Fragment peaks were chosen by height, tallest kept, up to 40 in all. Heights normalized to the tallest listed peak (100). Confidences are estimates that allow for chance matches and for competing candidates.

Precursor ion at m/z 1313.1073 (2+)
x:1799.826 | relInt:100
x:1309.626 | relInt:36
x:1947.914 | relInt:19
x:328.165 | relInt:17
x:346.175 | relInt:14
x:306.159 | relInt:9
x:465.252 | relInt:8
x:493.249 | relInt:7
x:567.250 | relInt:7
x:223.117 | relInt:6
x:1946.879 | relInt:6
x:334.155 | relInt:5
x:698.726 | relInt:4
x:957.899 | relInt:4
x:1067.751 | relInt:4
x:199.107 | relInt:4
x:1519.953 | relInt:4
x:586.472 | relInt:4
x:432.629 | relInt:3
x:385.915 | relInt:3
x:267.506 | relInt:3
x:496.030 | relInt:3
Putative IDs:
* FWPTFFPYTEPSLQSMVYNDR [0.90]
Theoretical neutral mass: 2624.2046 Da
Precursor error: -1.7 ppm
Bonds covered: 5 of 20
Protein match: phenylalanine--tRNA ligase (pheS, A0A060HBR9)
Position in protein: 411-431
Measured neutral mass: 2624.200 Da
Order not fixed by the main ion series: F1-W2, P3-F5, P7-E10, P11-V17, Y18-R21
Fragment assignments:
x:1799.826 | relInt:100 | annotation:y15
x:1309.626 | relInt:36 | annotation:y11
x:1947.914 | relInt:19 | annotation:unknown
x:328.165 | relInt:17 | annotation:internal-PTF-H2O
x:346.175 | relInt:14 | annotation:internal-PTF
x:306.159 | relInt:9 | annotation:a2
x:465.252 | relInt:8 | annotation:unknown
x:493.249 | relInt:7 | annotation:unknown
x:567.250 | relInt:7 | annotation:y4
x:223.117 | relInt:6 | annotation:unknown
x:1946.879 | relInt:6 | annotation:y16
x:334.155 | relInt:5 | annotation:b2
x:698.726 | relInt:4 | annotation:unknown
x:957.899 | relInt:4 | annotation:unknown
x:1067.751 | relInt:4 | annotation:unknown
x:199.107 | relInt:4 | annotation:internal-PT
x:1519.953 | relInt:4 | annotation:unknown
x:586.472 | relInt:4 | annotation:unknown
x:432.629 | relInt:3 | annotation:unknown
x:385.915 | relInt:3 | annotation:unknown
x:267.506 | relInt:3 | annotation:unknown
x:496.030 | relInt:3 | annotation:unknown

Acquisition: The material is from Nitrososphaera viennensis EN76. Sample details: strain: EN76; material: cells; treatment: copper limitation (TETA chelator); time: 13 days; extract: TRIzol protein extract. Proteins were proteolysed with trypsin. The data come from Q Exactive Plus. The peak lists were processed by MaxQuant, which moves fragments of known charge to their 1+ m/z.